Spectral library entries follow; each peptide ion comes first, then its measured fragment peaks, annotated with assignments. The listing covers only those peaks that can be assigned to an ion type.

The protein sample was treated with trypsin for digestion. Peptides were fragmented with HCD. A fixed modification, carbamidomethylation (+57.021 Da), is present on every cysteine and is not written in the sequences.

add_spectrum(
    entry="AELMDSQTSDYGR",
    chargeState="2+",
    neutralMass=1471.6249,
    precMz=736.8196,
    ions=[(102.056, 261, "imm. E"), (136.076, 430, "imm. Y"), (173.092, 555, "a2"), (175.119, 602, "y1"), (201.087, 1000, "b2"), (314.170, 629, "b3"), (395.203, 453, "y3"), (698.305, 362, "y6"), (826.360, 208, "y7"), (913.396, 575, "y8"), (1028.422, 747, "y9"), (1159.458, 520, "y10")]
)
Confidence: 0.99

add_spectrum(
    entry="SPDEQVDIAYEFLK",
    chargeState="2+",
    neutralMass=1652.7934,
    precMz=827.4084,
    ions=[(120.081, 1000, "imm. F"), (129.103, 616, "y1-H2O"), (130.087, 438, "y1-NH3"), (136.076, 747, "imm. Y"), (147.113, 674, "y1"), (157.098, 760, "a2"), (185.092, 599, "b2"), (201.124, 323, "int. DI-CO"), (213.087, 630, "int. PD"), (228.134, 235, "int. QV"), (229.119, 252, "int. DI"), (245.078, 213, "int. DE"), (260.197, 384, "y2"), (282.109, 333, "b3-H2O"), (300.120, 925, "b3"), (342.130, 368, "int. PDE"), (401.167, 317, "a4"), (407.266, 412, "y3"), (429.161, 497, "b4"), (470.189, 308, "int. PDEQ"), (536.307, 298, "y4"), (557.219, 479, "b5"), (699.372, 465, "y5"), (770.414, 546, "y6"), (883.492, 358, "y7"), (998.520, 986, "y8"), (1097.588, 695, "y9"), (1208.614, 209, "y10-NH3")]
)
Confidence: 0.99

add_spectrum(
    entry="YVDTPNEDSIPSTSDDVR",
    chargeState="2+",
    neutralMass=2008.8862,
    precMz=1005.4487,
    ions=[(175.119, 106, "y1"), (212.104, 58, "int. PN"), (217.083, 81, "int. DT"), (235.145, 188, "a2"), (263.138, 85, "b2"), (274.187, 396, "y2"), (341.145, 96, "int. PNE"), (378.166, 89, "b3"), (456.171, 116, "int. PNED"), (543.206, 61, "int. PNEDS"), (876.406, 1000, "y8"), (989.499, 122, "y9"), (1076.522, 178, "y10"), (1191.557, 115, "y11"), (1531.690, 304, "y14")]
)
Confidence: 0.99

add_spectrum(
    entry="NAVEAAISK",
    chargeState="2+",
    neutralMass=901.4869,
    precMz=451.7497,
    ions=[(72.082, 362, "imm. V"), (84.045, 103, "imm. E-H2O"), (84.082, 63, "imm. K-NH3"), (86.097, 1000, "imm. L/I"), (87.056, 78, "a1"), (102.055, 39, "imm. E"), (129.103, 176, "y1-H2O"), (130.086, 40, "y1-NH3"), (147.113, 79, "y1"), (158.093, 305, "a2"), (186.087, 173, "b2"), (201.123, 85, "y4-NH3 2+"), (229.118, 36, "int. VE"), (234.145, 116, "y2"), (272.124, 53, "int. EAA"), (285.155, 47, "b3"), (347.229, 38, "y3"), (371.192, 50, "int. AVEA"), (418.267, 40, "y4"), (489.304, 59, "y5"), (618.347, 129, "y6"), (717.413, 79, "y7")]
)
Confidence: 0.99